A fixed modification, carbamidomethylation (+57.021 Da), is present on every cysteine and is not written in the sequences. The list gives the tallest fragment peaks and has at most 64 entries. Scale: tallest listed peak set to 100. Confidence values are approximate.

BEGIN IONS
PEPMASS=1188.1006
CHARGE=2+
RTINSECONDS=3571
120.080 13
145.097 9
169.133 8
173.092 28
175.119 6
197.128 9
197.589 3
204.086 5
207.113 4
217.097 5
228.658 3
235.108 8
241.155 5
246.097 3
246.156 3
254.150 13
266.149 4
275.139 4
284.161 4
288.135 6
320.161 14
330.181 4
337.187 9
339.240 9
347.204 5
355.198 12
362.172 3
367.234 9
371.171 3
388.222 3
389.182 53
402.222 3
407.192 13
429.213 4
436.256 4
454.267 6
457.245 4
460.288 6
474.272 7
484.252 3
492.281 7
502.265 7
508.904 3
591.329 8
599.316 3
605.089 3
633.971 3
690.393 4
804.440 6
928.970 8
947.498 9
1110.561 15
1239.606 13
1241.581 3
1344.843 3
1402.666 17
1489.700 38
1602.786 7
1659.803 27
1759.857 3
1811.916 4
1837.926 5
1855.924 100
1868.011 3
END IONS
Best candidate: TAFSIPVGISYEYE[Methyl]NVMLTAR, 0.90
Mods: methylation on E14
Error: -0.5 ppm
Cleavages seen: 18 of 20
From protein: PorT family protein (CUB97_08035, A0A2D3M5N9)
Precursor neutral mass: 2374.187 Da
Stretches of unproven order: T1-A2, P6-V7
Marked peaks: 120.080 = F immonium, 145.097 = a2, 169.133 = internal PV-CO, 173.092 = b2, 175.119 = y1, 197.128 = internal PV, 207.113 = internal FS-CO, 217.097 = internal FS-H2O, 235.108 = internal FS, 246.156 = y2, 254.150 = internal PVG, 320.161 = b3, 330.181 = y3-NH3, 347.204 = y3, 367.234 = internal IPVG, 389.182 = b4-H2O, 407.192 = b4, 454.267 = internal PVGIS, 460.288 = y4, 502.265 = b5-H2O, 591.329 = y5, 599.316 = b6-H2O, 690.393 = y6, 804.440 = y7, 947.498 = y8, 1110.561 = y9, 1239.606 = y10, 1402.666 = y11, 1489.700 = y12, 1602.786 = y13, 1659.803 = y14, 1837.926 = y16-H2O, 1855.924 = y16

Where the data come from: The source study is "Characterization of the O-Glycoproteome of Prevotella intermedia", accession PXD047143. The biological source of the sample is Prevotella intermedia ATCC 25611 = DSM 20706. Sample conditions: strain: ATCC 25611. The peptides come from proteins digested with trypsin. The spectra were recorded on Orbitrap Fusion Lumos.